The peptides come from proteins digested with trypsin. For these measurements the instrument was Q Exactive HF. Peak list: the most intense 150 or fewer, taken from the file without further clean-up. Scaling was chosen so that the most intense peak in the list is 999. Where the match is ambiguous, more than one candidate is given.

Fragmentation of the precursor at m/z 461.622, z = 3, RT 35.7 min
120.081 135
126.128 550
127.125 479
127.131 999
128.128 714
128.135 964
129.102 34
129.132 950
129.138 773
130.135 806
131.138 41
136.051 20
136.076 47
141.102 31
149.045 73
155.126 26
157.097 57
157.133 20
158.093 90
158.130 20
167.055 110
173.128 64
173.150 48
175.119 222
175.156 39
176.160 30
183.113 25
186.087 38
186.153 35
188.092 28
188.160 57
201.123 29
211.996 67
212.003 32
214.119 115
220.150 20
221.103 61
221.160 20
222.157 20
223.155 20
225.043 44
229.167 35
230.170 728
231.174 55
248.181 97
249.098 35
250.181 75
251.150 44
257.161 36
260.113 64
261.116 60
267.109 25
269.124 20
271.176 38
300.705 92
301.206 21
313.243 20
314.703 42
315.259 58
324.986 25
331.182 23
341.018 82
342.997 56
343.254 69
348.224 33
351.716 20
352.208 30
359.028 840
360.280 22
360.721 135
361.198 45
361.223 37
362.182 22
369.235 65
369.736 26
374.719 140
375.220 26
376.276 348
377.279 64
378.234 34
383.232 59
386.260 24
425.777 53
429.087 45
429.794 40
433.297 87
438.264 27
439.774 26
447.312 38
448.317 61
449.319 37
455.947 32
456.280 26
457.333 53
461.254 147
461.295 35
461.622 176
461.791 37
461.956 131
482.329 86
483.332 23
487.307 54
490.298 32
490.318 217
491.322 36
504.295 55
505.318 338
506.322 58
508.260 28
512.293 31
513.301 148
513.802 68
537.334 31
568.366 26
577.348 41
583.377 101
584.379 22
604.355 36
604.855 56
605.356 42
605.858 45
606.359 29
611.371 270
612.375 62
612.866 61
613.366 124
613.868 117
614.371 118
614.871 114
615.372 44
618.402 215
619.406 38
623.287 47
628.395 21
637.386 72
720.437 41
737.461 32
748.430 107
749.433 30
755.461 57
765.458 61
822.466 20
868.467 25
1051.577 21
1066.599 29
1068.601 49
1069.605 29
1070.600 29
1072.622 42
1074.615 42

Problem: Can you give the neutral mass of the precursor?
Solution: The calculation (m/z − 1.00728) × 3 returns 1381.844 Da.

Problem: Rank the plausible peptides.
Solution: (+229.16)-IREHLEK(+229.16)
How sure: 99%
Lower-ranked matches: none

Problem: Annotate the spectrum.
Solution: 126.128 [tag reporter]; 127.125 [tag reporter]; 127.131 [tag reporter]; 128.128 [tag reporter]; 128.135 [tag reporter]; 129.132 [tag reporter]; 129.138 [tag reporter]; 130.135 [tag reporter]; 131.138 [tag reporter]; 230.170 [whole tag]; 231.174 [whole tag iso1]; 250.181 [b2^2+]; 314.703 [b3^2+]; 315.259 [a1]; 343.254 [b1]; 374.719 [b4-NH3^2+]; 375.220 [b4-NH3^2+ iso1]; 376.276 [y1]; 377.279 [y1 iso1]; 378.234 [y4^2+]; 383.232 [b4^2+]; 439.774 [b5^2+]; 455.947 [precursor-NH3^3+]; 456.280 [precursor-NH3^3+ iso1]; 461.622 [precursor^3+]; 461.956 [precursor^3+ iso1]; 482.329 [b2-NH3]; 483.332 [b2-NH3 iso1]; 487.307 [y2-H2O]; 504.295 [b6^2+]; 505.318 [y2]; 506.322 [y2 iso1]; 512.293 [y6-NH3^2+]; 611.371 [b3-NH3]; 612.375 [b3-NH3 iso1]; 618.402 [y3]; 619.406 [y3 iso1]; 628.395 [b3]; 737.461 [a4]; 748.430 [b4-NH3]; 749.433 [b4-NH3 iso1]; 755.461 [y4]; 765.458 [b4]

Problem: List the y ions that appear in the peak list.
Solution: y1, y2, y3 and y4.